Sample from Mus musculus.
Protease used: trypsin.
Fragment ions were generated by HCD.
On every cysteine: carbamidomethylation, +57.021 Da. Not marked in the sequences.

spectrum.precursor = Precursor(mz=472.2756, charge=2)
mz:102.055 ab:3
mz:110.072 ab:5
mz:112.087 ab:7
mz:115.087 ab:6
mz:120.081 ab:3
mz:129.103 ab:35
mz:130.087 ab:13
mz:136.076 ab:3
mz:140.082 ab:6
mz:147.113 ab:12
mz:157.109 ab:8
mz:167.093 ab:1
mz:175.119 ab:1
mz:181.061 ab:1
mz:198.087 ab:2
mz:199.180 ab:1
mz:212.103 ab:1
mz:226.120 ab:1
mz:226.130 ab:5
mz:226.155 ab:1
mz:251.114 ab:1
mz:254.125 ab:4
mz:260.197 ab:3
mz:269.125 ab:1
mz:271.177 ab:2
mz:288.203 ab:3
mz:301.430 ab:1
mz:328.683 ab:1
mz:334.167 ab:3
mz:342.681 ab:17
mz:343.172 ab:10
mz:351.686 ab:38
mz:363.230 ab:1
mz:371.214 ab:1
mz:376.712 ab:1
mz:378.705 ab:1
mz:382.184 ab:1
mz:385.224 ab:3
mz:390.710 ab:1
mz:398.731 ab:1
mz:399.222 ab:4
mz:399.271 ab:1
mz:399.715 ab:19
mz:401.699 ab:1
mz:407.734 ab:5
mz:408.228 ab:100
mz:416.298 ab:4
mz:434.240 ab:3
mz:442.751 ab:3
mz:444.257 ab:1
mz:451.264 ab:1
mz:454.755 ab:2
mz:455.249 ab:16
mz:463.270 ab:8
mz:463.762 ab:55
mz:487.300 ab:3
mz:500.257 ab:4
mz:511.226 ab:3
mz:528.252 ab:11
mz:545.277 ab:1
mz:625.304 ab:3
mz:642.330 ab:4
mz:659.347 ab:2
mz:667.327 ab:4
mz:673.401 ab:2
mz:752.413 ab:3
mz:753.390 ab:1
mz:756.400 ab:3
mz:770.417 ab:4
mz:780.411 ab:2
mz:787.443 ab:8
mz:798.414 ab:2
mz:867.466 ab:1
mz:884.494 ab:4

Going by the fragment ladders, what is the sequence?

With m/z 472.2756 and charge 2+, the precursor has a neutral mass of 942.537 Da.

Here is the y series, read from the C-terminus and starting from water plus a proton (19.018):
y1 147.113: +128.095 = K
y2 260.197: +113.084 = L/I
y3 416.298: +156.101 = R
y5 673.401: +257.103 = tentatively A + W, or C(+57.02) + P, or E + Q, order unknown
y6 787.443: +114.042 = N
The gap from the last y ion to the whole peptide (MH+) is 156.10, which corresponds to R

Together the steps give RN(257.103 Da)RLK, with each open stretch written as its mass. I and L are not distinguished.

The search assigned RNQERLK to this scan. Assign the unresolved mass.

- QE: calculated 257.101, observed 257.103
Peptide mass: 942.536 Da (calculated).

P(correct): 99%
Ions assigned: 147.113: y1, 260.197: y2, 416.298: y3, 673.401: y5, 787.443: y6, 528.252: b4, 342.681: b5^2+, 399.222: b6^2+, 129.103: y1-18, 130.087: y1-17, 399.271: y3-17, 770.417: y6-17, 254.125: b2-17, 382.184: b3-17, 511.226: b4-17, 667.327: b5-17, 334.167: b5-17^2+, 780.411: b6-17, 390.710: b6-17^2+, 371.214: a3, 500.257: a4, 463.270: p-18^2+, 463.762: p-17^2+, 102.055: immonium E, 112.087: immonium R-17